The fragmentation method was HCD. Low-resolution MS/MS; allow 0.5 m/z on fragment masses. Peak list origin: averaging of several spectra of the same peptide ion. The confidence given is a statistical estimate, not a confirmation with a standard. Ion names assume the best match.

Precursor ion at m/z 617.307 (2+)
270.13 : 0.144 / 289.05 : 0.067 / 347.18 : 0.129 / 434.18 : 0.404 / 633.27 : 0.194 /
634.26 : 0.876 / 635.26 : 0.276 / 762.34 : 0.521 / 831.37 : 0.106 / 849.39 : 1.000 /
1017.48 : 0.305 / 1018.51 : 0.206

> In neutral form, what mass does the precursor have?
1232.599 Da, found by subtracting 1.00728 from the m/z and multiplying the difference by 2.

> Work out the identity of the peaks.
{"b3-H2O": 270.13, "y3": 347.18, "y4": 434.18, "y6": 634.26, "y6 13C": 635.26, "y7": 762.34, "y8-H2O": 831.37, "y8": 849.39, "y10": 1017.48, "y10 13C": 1018.51}

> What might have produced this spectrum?
SEAPSQSLSATR
ID confidence: 99%

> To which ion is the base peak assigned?
m/z 849.39 is labelled y8, which refers to the last 8 residues (SQSLSATR), charge 1+.